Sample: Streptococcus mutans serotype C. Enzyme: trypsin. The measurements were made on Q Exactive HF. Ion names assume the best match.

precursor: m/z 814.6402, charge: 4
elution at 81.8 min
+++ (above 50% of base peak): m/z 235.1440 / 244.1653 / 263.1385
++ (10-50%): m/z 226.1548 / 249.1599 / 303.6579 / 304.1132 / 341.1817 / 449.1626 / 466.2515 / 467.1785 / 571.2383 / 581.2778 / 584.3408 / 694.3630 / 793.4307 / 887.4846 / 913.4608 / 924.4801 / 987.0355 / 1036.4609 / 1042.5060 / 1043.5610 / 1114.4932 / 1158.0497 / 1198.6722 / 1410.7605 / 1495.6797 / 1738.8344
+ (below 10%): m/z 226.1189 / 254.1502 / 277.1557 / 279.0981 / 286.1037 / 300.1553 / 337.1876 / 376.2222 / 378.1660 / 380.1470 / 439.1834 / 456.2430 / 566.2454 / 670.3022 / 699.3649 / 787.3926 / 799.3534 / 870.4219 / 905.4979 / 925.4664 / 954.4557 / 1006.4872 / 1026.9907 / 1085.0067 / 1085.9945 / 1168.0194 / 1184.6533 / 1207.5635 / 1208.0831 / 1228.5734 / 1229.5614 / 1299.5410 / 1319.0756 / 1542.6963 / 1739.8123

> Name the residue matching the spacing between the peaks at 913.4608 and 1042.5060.
The gap amounts to 129.0452; the matching residue is glutamate (E) at residue mass 129.0426.

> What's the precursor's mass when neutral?
Result 3254.532 Da; calc: (m/z − 1.00728) × 4.

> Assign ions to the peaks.
* 226.1548 = y2-18
* 235.1440 = a2
* 244.1653 = y2
* 249.1599 = internal YI-28
* 254.1502 = internal PVG
* 263.1385 = b2
* 277.1557 = internal YI
* 279.0981 = internal DY
* 286.1037 = internal STD-18
* 304.1132 = internal STD
* 341.1817 = y3-18
* 376.2222 = b3
* 378.1660 = internal DYV
* 380.1470 = internal TDY
* 449.1626 = internal FDGE
* 456.2430 = y4
* 467.1785 = internal STDY
* 584.3408 = y5
* 670.3022 = y11-18(2+)
* 699.3649 = y6
* 913.4608 = y8
* 925.4664 = y16-17(2+)
* 1026.9907 = y18(2+)
* 1042.5060 = y9
* 1158.0497 = y20(2+)
* 1207.5635 = y21(2+)
* 1228.5734 = y10
* 1542.6963 = y13
* 1738.8344 = y15

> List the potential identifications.
VYISTDYVFDGEKPVGQEWEVDDKPDPK, probability 99%